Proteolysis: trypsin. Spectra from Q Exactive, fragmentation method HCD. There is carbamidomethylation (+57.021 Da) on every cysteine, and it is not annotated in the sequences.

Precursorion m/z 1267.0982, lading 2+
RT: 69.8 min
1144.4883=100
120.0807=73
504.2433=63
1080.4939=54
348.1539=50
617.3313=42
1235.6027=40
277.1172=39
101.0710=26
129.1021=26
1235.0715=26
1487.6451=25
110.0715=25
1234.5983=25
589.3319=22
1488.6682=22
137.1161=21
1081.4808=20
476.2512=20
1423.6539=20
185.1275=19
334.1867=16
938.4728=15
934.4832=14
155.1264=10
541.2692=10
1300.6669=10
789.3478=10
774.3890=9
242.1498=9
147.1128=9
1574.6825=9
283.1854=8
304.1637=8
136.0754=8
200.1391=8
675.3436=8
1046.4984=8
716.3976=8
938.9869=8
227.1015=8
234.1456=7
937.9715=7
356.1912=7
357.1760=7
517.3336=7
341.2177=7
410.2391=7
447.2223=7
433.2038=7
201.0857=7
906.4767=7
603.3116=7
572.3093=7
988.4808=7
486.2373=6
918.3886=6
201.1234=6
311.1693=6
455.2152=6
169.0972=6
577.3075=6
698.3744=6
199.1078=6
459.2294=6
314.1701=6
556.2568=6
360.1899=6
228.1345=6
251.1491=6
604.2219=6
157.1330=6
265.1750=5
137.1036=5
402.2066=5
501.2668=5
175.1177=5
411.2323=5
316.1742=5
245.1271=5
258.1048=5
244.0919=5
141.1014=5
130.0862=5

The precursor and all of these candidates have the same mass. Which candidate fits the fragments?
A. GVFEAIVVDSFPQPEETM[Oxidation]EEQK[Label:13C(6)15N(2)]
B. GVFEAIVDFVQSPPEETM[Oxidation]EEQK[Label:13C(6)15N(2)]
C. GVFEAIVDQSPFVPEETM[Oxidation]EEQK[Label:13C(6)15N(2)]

Option C.

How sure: 0.99
Annotation: immonium Q 101.07 | immonium F 120.08 | a2 129.10 | y1-H2O 137.12 | y1 155.13 | y2-H2O 265.18 | y2 283.19 | b3 304.16 | internal EAI 314.17 | internal FEA 348.15 | b4 433.20 | internal VFEA 447.22 | internal VPEE 455.22 | a5 476.25 | b5-H2O 486.24 | b5 504.24 | y4 541.27 | a6 589.33 | internal PEETM[Oxidation] 604.22 | b6 617.33 | b7-H2O 698.37 | b7 716.40 | y6 789.35 | y7 918.39 | b10 1046.50 | y9-CH4SO 1080.49 | y9 1144.49 | y13 1574.68